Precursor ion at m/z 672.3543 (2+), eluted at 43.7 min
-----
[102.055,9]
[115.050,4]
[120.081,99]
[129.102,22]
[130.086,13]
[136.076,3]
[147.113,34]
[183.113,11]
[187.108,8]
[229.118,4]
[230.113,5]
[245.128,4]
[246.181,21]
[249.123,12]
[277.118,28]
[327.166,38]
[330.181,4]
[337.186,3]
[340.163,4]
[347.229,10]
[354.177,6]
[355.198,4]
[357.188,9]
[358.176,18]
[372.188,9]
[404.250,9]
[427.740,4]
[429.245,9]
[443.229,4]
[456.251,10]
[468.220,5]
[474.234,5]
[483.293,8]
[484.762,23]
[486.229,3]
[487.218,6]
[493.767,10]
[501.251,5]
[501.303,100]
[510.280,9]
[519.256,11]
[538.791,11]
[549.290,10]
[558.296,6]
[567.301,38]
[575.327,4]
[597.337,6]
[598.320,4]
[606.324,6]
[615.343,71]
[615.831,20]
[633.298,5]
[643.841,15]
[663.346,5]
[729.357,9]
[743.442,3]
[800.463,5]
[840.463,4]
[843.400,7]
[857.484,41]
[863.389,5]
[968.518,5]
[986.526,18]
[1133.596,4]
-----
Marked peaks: 147.11 -> y1, 246.18 -> y2, 347.23 -> y3, 404.25 -> y4, 501.30 -> y5, 615.34 -> y6, 857.48 -> y7, 429.25 -> y7²⁺, 986.53 -> y8, 493.77 -> y8²⁺, 1133.60 -> y9, 567.30 -> y9²⁺, 358.18 -> b3, 487.22 -> b4, 729.36 -> b5, 843.40 -> b6, 129.10 -> y1-H2O, 130.09 -> y1-NH3, 483.29 -> y5-H2O, 597.34 -> y6-H2O, 598.32 -> y6-NH3, 840.46 -> y7-NH3, 968.52 -> y8-H2O, 484.76 -> y8-H2O²⁺, 558.30 -> y9-H2O²⁺, 340.16 -> b3-H2O, 183.11 -> a2, 330.18 -> a3, 663.35 -> parent-H2O²⁺, 249.12 -> internal FE-CO, 277.12 -> internal FE, 354.18 -> internal EK(gg)-H2O, 355.20 -> internal PGTV, 357.19 -> internal K(gg)N, 372.19 -> internal EK(gg), 468.22 -> internal EK(gg)N-H2O, 486.23 -> internal EK(gg)N, 519.26 -> internal FEK(gg), 633.30 -> internal FEK(gg)N, 102.06 -> immonium E, 120.08 -> immonium F
Match: (pyro)-QVFEK(gg)NPGTVK
How sure: high
Alternative assignments: none
Modifications: cyclisation to pyroglutamate on the N-terminus and a diglycine remnant of ubiquitin on K5; Mass error: +4.4 ppm; Matched intensity: 80%; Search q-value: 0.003; Species: Caenorhabditis elegans; Precursor neutral mass: 1342.694 Da; Stretches of unproven order: Q1-V2

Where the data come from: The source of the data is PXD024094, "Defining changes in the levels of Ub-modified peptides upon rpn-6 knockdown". The sample material stems from Caenorhabditis elegans. The sample: material: whole worms; genotype: wild type; time: day 5 of adulthood; extract: diGly (K-ε-GG) peptide enrichment; treatment: rpn-6 RNAi. The protease used was trypsin. Fragmentation: HCD; instrument: Q Exactive HF.